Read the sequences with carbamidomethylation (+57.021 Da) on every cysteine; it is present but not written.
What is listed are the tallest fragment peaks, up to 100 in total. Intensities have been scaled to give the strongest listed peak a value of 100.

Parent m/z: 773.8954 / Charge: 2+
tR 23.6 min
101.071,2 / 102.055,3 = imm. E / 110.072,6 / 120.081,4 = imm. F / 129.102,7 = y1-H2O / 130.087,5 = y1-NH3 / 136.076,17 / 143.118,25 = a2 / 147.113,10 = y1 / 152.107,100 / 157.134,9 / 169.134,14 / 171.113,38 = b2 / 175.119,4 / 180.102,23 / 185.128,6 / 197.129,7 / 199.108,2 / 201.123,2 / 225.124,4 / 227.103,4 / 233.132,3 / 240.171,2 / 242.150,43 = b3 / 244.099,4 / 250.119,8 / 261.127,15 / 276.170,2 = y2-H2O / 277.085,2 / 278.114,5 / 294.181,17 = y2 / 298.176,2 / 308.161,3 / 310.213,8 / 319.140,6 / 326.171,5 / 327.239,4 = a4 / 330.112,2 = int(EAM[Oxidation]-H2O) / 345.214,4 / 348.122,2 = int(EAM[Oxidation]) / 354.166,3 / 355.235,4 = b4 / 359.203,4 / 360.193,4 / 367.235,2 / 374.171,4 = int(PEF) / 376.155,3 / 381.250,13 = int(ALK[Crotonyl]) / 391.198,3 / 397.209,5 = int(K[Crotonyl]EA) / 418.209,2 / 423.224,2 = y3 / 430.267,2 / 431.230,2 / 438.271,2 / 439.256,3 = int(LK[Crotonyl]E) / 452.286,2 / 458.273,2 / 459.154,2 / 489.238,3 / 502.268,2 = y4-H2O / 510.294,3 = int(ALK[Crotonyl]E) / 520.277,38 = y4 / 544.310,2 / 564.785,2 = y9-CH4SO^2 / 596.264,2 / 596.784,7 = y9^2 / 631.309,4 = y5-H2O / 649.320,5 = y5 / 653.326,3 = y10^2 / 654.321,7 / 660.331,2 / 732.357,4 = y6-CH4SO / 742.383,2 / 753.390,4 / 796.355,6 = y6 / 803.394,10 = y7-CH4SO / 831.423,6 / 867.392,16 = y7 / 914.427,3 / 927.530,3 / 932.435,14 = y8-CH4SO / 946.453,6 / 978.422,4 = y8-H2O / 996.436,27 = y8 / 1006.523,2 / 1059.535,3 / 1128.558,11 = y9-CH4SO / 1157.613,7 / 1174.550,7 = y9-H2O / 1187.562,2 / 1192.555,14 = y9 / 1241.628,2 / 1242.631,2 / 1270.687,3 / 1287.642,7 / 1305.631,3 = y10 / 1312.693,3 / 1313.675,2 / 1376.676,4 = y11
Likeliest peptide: AVALK[Crotonyl]EAM[Oxidation]EPEFK
Conf.: almost certain
Alternative assignments: none found
Chemical formula: C70H111N15O22S; Bond coverage: 11 of 12; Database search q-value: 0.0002; From protein: Serine hydroxymethyltransferase (glyA, Q8XA55); Residues: 273-285; Measured neutral mass: 1545.776 Da; Stretches of unproven order: A1-V2

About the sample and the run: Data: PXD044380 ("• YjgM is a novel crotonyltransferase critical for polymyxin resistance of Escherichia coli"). Organism(s): Escherichia coli. Experimental condition: material: whole-cell protein; genotype: wild type; extract: crotonyl-lysine peptide enrichment. The proteins underwent trypsin digestion. The peptide ions were fragmented by HCD; the mass spectrometer was Q Exactive.